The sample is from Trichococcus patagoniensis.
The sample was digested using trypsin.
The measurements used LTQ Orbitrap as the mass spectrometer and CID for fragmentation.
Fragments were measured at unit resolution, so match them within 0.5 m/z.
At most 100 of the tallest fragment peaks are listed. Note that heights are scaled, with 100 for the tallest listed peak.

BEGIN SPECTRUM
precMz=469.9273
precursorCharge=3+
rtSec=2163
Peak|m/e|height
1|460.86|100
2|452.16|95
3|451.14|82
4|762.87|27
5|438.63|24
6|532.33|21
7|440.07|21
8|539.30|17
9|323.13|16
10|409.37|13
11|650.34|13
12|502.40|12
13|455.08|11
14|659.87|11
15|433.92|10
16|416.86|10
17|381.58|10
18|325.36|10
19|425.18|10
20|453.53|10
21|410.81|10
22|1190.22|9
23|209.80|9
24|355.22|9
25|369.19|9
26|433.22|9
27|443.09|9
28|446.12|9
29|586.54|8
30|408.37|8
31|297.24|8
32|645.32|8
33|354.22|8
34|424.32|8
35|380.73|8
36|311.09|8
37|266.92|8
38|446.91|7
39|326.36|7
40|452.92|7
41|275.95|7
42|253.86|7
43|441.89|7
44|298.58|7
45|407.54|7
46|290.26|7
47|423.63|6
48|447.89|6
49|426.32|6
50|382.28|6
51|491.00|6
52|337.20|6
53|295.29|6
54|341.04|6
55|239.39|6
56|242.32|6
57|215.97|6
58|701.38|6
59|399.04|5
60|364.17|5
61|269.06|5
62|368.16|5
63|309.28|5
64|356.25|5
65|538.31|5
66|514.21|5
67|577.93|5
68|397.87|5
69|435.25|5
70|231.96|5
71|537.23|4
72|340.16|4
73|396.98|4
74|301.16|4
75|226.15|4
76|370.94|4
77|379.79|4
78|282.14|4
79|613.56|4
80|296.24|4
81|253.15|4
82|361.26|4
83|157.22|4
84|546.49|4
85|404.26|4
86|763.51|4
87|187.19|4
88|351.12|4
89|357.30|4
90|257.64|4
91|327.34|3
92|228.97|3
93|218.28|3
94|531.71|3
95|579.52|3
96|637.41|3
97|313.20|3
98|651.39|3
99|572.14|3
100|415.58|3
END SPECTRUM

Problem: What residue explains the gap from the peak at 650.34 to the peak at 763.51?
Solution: The match is leucine or isoleucine (L/I): gap 113.17, residue mass 113.08.

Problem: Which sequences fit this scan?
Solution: {"DKGYWIIQSVKA": "near certain"}

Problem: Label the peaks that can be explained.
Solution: 218.28 = y2, 226.15 = b2-H2O, 301.16 = b3, 323.13 = y6++, 379.79 = y7++, 382.28 = b6++, 404.26 = y4, 438.63 = b7++, 446.12 = b4-H2O, 532.33 = y5, 645.32 = y6, 650.34 = b5, 651.39 = b5 isotope, 659.87 = b11++, 763.51 = b6

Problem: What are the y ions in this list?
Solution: y2, y4, y5, y6 and y7.